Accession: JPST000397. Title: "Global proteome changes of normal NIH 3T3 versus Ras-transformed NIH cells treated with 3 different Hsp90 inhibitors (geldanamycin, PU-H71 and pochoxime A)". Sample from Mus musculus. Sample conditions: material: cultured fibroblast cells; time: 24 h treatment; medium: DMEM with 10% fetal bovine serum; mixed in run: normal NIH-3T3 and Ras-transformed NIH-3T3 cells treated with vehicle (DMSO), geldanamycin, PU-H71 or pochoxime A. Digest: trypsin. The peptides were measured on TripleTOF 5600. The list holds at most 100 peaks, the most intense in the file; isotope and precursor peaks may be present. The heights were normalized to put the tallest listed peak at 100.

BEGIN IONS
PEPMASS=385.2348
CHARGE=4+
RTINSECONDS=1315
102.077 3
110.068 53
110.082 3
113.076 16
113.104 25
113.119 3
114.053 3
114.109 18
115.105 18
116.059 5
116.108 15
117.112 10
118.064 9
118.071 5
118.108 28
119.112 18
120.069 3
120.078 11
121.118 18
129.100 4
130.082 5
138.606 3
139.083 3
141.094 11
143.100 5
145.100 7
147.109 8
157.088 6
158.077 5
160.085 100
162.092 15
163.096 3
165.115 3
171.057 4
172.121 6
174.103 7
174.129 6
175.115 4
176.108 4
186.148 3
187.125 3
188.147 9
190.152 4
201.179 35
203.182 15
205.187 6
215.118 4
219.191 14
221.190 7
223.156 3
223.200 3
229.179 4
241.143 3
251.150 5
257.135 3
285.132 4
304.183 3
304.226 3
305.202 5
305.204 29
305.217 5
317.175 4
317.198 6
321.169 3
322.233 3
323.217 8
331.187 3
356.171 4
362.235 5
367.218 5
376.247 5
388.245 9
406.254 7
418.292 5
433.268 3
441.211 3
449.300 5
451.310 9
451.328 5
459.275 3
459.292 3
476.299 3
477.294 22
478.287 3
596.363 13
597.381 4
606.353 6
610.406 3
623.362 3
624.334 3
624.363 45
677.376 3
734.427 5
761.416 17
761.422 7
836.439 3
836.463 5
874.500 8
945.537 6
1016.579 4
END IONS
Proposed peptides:
* [iTRAQ8plex]-TAFHLAAAK[iTRAQ8plex]	99%
Mods: an iTRAQ 8-plex tag on the N-terminus and an iTRAQ 8-plex tag on K9
Intensity explained: 38%
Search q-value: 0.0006
Source protein: Ankycorbin (Rai14, Q9EP71)
Location: 55-63
Protein's organism: Mus musculus
Annotation: 110.068 [imm H] | 113.104 [reporter ion] | 113.119 [reporter ion] | 114.109 [reporter ion] | 115.105 [reporter ion] | 116.108 [reporter ion] | 117.112 [reporter ion] | 118.108 [reporter ion] | 119.112 [reporter ion] | 121.118 [reporter ion] | 406.254 [b1] | 449.300 [a2] | 451.310 [y1] | 459.292 [b2-H2O] | 477.294 [b2] | 596.363 [a3] | 606.353 [b3-H2O] | 624.363 [b3] | 761.422 [b4] | 874.500 [b5] | 945.537 [b6] | 1016.579 [b7]